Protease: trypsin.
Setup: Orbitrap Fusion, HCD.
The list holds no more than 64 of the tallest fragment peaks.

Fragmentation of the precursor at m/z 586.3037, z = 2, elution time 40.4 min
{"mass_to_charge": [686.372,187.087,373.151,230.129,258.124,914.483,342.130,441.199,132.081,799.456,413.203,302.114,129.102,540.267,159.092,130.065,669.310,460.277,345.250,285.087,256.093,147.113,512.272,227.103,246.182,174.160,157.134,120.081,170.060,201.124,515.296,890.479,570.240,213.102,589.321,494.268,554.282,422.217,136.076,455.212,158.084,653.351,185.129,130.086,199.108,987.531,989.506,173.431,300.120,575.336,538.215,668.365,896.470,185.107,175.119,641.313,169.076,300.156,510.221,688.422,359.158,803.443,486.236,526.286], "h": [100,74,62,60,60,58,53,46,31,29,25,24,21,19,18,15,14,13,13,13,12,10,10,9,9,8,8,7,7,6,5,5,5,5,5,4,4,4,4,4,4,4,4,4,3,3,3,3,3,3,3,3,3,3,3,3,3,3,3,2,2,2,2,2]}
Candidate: AWDLPEDVVK (99%)
Modifications: none | Calculated monoisotopic mass: 1170.5921 Da | Mass error: +0.6 ppm
Fragment annotation: 129.102 [y1-H2O]; 130.086 [y1-NH3]; 147.113 [y1]; 159.092 [immonium W]; 199.108 [PE-CO internal]; 227.103 [PE internal]; 230.129 [a2]; 246.182 [y2]; 258.124 [b2]; 302.114 [WD internal]; 342.130 [PED internal]; 345.250 [y3]; 373.151 [b3]; 441.199 [PEDV internal]; 455.212 [DLPE internal]; 460.277 [y4]; 486.236 [b4]; 540.267 [PEDVV internal]; 589.321 [y5]; 668.365 [y6-H2O]; 686.372 [y6]; 799.456 [y7]; 896.470 [y8-H2O]; 914.483 [y8]